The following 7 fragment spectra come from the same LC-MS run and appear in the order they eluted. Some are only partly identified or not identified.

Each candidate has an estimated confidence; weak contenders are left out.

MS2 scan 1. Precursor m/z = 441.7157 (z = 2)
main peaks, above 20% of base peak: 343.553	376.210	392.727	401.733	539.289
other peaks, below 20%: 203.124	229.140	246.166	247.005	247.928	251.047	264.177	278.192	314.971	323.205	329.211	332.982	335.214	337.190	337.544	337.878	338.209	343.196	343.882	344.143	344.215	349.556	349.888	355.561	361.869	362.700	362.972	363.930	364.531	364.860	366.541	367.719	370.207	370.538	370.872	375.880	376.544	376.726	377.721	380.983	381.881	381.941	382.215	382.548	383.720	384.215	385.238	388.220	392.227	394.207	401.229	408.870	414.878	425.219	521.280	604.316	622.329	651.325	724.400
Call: R[Label:13C(6)]T[Phospho]PSSSR[Label:13C(6)]
Probability: 50%
Alternative assignments: none of these 50%
Marked peaks: [(392.73, "prec-98^2"), (539.29, "y5"), (344.14, "b2"), (622.33, "y6-98"), (246.17, "b2-98"), (604.32, "b6-98"), (337.19, "y3-18"), (521.28, "y5-18")]

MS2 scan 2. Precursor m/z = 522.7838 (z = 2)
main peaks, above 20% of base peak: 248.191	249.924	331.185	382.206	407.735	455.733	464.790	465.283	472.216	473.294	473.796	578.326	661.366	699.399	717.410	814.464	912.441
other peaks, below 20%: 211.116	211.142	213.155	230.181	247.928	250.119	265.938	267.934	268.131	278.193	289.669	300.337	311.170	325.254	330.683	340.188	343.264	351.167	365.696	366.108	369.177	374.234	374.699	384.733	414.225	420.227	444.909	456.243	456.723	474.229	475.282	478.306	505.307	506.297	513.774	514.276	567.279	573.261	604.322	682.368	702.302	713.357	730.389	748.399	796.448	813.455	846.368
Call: K[Label:2H(4)]PIETGS[Phospho]PK[Label:2H(4)]
Probability: 95%
Alternative assignments: none
Marked peaks: [(814.46, "y8-98"), (473.80, "prec-98^2"), (248.19, "y2"), (407.74, "y8-98^2"), (912.44, "y8"), (472.22, "y4"), (699.40, "b7-98"), (717.41, "y7-98"), (230.18, "b2"), (604.32, "y6-98"), (456.72, "y8^2"), (514.28, "prec-17^2"), (513.77, "prec-18^2"), (573.26, "y5"), (796.45, "b8-98"), (475.28, "y5-98"), (702.30, "y6"), (325.25, "b3-18"), (213.16, "b2-17"), (374.23, "y4-98"), (340.19, "int. PIE"), (343.26, "b3")]

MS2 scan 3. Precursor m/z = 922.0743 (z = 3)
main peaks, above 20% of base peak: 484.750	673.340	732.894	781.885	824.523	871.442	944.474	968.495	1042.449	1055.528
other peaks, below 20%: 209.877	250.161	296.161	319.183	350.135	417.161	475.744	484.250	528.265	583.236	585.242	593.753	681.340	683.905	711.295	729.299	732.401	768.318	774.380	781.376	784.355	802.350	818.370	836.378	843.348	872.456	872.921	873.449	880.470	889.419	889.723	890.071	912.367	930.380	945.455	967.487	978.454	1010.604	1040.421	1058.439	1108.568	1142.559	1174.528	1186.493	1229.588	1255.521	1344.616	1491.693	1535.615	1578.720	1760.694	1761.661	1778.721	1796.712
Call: SR[Label:13C(6)]S[Phospho]PSQNSQQSFDSSSPPTPQC[Carbamidomethyl]HK[Label:2H(4)]
Probability: 98%
Alternative assignments: none
Marked peaks: [(968.50, "y8"), (484.75, "y8^2"), (673.34, "y5"), (871.44, "y7"), (1055.53, "y9"), (1142.56, "y10"), (1186.49, "b10"), (1778.72, "b16-18"), (1344.62, "y12"), (843.35, "b7"), (417.16, "b3"), (1229.59, "y11"), (1058.44, "b9"), (1040.42, "b9-18"), (912.37, "b8-18"), (711.30, "b6-18"), (889.42, "prec-98^3"), (1578.72, "y14"), (729.30, "b6"), (319.18, "b3-98"), (1491.69, "y13"), (768.32, "b13^2"), (475.74, "y8-18^2"), (1535.62, "b13"), (583.24, "b5-18"), (350.14, "int. SFD"), (296.16, "int. PPT"), (1174.53, "y21^2"), (1255.52, "b11-18"), (774.38, "y6"), (930.38, "b8"), (585.24, "b10-17^2"), (250.16, "b2"), (593.75, "b10^2"), (528.27, "y9^2"), (1796.71, "b16")]

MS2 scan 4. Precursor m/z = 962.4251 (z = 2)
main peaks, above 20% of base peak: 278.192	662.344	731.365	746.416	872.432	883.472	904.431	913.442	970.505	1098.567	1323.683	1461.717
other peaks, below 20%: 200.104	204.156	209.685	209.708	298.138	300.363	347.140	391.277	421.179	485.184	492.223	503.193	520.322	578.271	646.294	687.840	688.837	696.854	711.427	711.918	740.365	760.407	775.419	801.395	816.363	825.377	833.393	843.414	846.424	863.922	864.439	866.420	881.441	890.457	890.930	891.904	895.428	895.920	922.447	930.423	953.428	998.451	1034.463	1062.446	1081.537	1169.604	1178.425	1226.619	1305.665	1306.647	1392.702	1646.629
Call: AAGM[Oxidation]SS[Phospho]PGAQSHPEELPR[Label:13C(6)]
Probability: 99%
Alternative assignments: none
Marked peaks: [(746.42, "y6"), (1323.68, "y12"), (278.19, "y2"), (662.34, "y12^2"), (913.44, "prec-98^2"), (970.51, "y8"), (1098.57, "y9"), (883.47, "y7"), (391.28, "y3"), (930.42, "prec-64^2"), (200.10, "b3"), (520.32, "y4"), (347.14, "b4"), (1169.60, "y10"), (696.85, "y13-98^2"), (1178.43, "b12"), (953.43, "prec-18^2"), (1226.62, "y11"), (1306.65, "y12-17"), (503.19, "b6-98"), (1392.70, "y13-98"), (1305.67, "y12-18"), (1081.54, "y9-17"), (578.27, "int. PGAQSH"), (740.37, "y14-98^2")]

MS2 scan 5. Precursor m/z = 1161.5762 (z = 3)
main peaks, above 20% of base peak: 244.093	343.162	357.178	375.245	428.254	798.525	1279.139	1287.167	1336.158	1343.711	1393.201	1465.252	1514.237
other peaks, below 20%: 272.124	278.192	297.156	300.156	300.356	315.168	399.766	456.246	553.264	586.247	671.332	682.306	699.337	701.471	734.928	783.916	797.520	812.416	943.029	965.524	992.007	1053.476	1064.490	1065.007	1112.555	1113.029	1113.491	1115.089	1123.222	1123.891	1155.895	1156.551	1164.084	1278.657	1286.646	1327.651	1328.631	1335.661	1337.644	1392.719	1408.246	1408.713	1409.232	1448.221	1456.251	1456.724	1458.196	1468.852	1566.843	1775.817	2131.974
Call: IADGVNEINTENMVSSIEPEK[Label:2H(4)]QDS[Phospho]PPPK[Label:2H(4)]PPR[Label:13C(6)]
Probability: 99%
Alternative assignments: none
Marked peaks: [(798.53, "y7"), (375.25, "y3"), (1287.17, "y23-98^2"), (1336.16, "y23^2"), (1465.25, "y26-98^2"), (1514.24, "y26^2"), (1343.71, "y24-98^2"), (343.16, "int. VNE"), (1279.14, "y22^2"), (357.18, "b4"), (244.09, "int. NE"), (428.25, "a5"), (699.34, "b7"), (965.52, "y8"), (1327.65, "y23-17^2"), (682.31, "b7-17"), (992.01, "y17^2"), (456.25, "b5"), (734.93, "y13-98^2"), (278.19, "y2"), (399.77, "y7^2"), (783.92, "y13^2"), (272.12, "int. DGV"), (1164.08, "y20^2"), (300.16, "b3"), (812.42, "b8"), (1156.55, "b11"), (701.47, "y6"), (1155.90, "prec-17^3"), (943.03, "y17-98^2"), (1448.22, "y25-18^2"), (553.26, "b6-17"), (1468.85, "y13-98")]

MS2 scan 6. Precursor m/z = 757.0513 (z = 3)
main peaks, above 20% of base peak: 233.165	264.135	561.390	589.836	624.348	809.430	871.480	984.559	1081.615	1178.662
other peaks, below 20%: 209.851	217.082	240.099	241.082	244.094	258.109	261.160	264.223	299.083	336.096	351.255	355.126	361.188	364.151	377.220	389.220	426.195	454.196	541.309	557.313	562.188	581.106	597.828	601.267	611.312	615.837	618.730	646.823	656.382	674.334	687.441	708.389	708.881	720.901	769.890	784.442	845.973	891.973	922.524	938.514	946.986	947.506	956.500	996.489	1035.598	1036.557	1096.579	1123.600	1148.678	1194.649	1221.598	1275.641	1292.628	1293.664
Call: FIQENVFVAANHNGS[Phospho]PLSIK[Label:2H(4)]
Probability: 90%
Alternative assignments: none
Marked peaks: [(233.17, "a2"), (561.39, "y5"), (769.89, "y14^2"), (996.49, "y18-17^2"), (351.26, "y3"), (261.16, "b2"), (646.82, "y12^2"), (389.22, "b3"), (264.22, "y2"), (720.90, "y14-98^2"), (1292.63, "y12"), (1194.65, "y12-98"), (687.44, "y7-98"), (1221.60, "y11"), (597.83, "y12-98^2"), (891.97, "y17-98^2"), (361.19, "int. NVF")]

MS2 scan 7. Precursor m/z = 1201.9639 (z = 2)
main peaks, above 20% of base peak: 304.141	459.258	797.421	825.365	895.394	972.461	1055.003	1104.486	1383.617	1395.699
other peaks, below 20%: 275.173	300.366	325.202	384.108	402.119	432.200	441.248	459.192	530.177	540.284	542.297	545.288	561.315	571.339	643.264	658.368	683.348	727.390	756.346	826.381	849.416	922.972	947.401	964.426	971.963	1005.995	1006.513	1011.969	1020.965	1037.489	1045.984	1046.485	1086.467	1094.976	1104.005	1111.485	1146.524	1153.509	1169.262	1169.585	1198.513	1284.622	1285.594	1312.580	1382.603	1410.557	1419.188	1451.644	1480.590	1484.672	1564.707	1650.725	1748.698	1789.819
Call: S[Phospho]PHQLLS[Phospho]PSSFS[Phospho]PSAT[Phospho]PSQK
Probability: 95%
Alternative assignments: none
Marked peaks: [(459.26, "y4"), (304.14, "b3-98"), (895.39, "y8"), (825.37, "b7-98"), (797.42, "y8-98"), (1383.62, "y13-98 13C"), (542.30, "y5-98"), (1382.60, "y13-98"), (658.37, "b6-98"), (545.29, "b5-98"), (441.25, "y4-18"), (643.26, "b5"), (275.17, "y2"), (756.35, "b6"), (432.20, "b4-98"), (1480.59, "y13"), (384.11, "b3-18"), (964.43, "y9-98"), (1198.51, "y11-98"), (1410.56, "b12-98"), (1111.49, "y10-98"), (402.12, "b3"), (530.18, "b4")]

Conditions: Biological source: Homo sapiens. The sample: strain: Jurkat (CD22BBz CAR clone) co-incubated with NALM6; material: cells; time: 15 min co-incubation; extract: phosphopeptides (TiO2 and Fe-NTA enrichment); fraction: high pH fraction 11. Protease used: trypsin. Spectra were recorded on Q Exactive HF-X using HCD fragmentation.